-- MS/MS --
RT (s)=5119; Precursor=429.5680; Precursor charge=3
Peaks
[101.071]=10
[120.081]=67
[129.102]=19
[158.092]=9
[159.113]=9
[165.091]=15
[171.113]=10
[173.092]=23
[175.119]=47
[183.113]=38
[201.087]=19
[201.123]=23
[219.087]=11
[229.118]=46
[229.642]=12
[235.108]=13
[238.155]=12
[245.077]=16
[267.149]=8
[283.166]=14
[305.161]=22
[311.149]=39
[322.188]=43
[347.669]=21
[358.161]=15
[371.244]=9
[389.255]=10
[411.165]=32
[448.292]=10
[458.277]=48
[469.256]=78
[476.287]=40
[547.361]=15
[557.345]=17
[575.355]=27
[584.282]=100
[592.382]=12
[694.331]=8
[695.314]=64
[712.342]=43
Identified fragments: immonium Q (101.071) | immonium F (120.081) | y(1)-NH3 (158.092) | y(1) (175.119) | b(4)-H2O^2 (229.642) | int FS (235.108) | y(2)-NH3 (305.161) | y(2) (322.188) | y(5)-H2O^2 (347.669) | b(3)-H2O (371.244) | b(3) (389.255) | a(4) (448.292) | b(4)-H2O (458.277) | y(3) (469.256) | b(4) (476.287) | a(5) (547.361) | b(5)-H2O (557.345) | b(5) (575.355) | y(4) (584.282) | y(5)-H2O (694.331) | y(5)-NH3 (695.314) | y(5) (712.342)
First choice: KLFSVQDFFR (0.99)
PTMs: none
Theoretical neutral mass: 1285.6819 Da
Precursor error: +0.2 ppm
Matched intensity: 66%
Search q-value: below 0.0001
Measured neutral mass: 1285.682 Da
Stretches of unproven order: K1-F3

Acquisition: The sample was prepared from Lathyrus oleraceus. Sample conditions: material: chloroplast membrane fraction; extract: sucrose gradient membrane fraction, in-gel tryptic digest. enzyme=trypsin. The data come from Orbitrap Eclipse.